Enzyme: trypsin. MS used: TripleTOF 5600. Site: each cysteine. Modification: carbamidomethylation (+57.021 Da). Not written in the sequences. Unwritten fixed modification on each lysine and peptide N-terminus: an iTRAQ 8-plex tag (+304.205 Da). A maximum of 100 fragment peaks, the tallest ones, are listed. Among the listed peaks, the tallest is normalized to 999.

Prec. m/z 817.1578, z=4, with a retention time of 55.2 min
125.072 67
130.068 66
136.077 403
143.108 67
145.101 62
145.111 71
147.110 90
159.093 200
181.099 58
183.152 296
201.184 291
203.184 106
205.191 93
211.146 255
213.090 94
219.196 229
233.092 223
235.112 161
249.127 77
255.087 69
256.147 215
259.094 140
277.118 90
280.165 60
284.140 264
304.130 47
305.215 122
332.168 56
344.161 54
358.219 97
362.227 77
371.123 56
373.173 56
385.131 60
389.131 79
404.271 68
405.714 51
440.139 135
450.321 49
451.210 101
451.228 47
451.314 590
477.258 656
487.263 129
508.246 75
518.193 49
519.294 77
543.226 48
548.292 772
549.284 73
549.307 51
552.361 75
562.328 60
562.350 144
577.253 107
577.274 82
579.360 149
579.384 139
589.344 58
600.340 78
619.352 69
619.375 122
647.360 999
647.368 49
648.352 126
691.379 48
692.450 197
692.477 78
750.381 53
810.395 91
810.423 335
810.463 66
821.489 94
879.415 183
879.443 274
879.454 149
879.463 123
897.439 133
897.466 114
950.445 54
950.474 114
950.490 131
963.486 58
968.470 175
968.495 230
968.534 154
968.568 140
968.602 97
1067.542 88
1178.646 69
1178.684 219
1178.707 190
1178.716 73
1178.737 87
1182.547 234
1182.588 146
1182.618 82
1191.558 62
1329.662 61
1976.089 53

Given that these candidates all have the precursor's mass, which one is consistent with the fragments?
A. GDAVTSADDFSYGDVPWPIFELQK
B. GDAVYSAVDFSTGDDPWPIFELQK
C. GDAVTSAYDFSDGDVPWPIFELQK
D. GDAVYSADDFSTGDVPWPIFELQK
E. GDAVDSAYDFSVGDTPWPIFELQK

Answer: B (GDAVYSAVDFSTGDDPWPIFELQK).

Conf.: 99%
Assignments:
| m/z | ion |
|---|---|
| 136.077 | immonium Y |
| 159.093 | immonium W |
| 362.227 | b1 |
| 373.173 | int. SAVD |
| 385.131 | int. GDDP |
| 389.131 | int. TGDD |
| 451.314 | y1 |
| 477.258 | b2 |
| 548.292 | b3 |
| 562.350 | y2-NH3 |
| 579.384 | y2 |
| 600.340 | int. PIFEL |
| 647.368 | b4 |
| 692.450 | y3 |
| 810.423 | b5 |
| 821.489 | y4 |
| 879.454 | b6-H2O |
| 897.466 | b6 |
| 950.490 | b7-H2O |
| 968.495 | b7 |
| 968.568 | y5 |
| 1067.542 | b8 |
| 1178.707 | y7 |
| 1182.588 | b9 |
| 1329.662 | b10 |